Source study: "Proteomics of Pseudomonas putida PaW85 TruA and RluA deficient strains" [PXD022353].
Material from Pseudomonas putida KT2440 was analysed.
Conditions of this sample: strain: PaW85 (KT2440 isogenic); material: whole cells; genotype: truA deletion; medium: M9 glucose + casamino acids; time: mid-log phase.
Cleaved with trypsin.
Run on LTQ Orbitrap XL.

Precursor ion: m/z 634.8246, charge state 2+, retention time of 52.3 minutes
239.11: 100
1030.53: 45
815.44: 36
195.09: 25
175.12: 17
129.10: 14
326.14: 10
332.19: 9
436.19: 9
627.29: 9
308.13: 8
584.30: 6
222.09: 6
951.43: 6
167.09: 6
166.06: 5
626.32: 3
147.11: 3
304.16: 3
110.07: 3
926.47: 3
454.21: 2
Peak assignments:
m/z 147.11: y1 +K
m/z 332.19: y3 +GQ
m/z 815.44: y7
m/z 1030.53: y9 +SQ
m/z 584.30: y10++ +H
m/z 239.11: b2 +TH
m/z 326.14: b3 +S
m/z 454.21: b4 +Q
m/z 129.10: y1-H2O
m/z 926.47: y8-NH3
m/z 308.13: b3-H2O
m/z 436.19: b4-H2O
m/z 626.32: precursor-NH3++
m/z 110.07: immonium H
Sequence: THSQPLC[+57.0215]IGQK
How sure: 99%
Error: +0.3 ppm
Intensity explained: 77%
Bonds covered: 6 of 10
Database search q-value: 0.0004
Protein: RNA pyrophosphohydrolase (rppH, Q88CN4)
Location: 86-96
Protein's organism: Pseudomonas putida
Order taken from the database: P5-I8, G9-Q10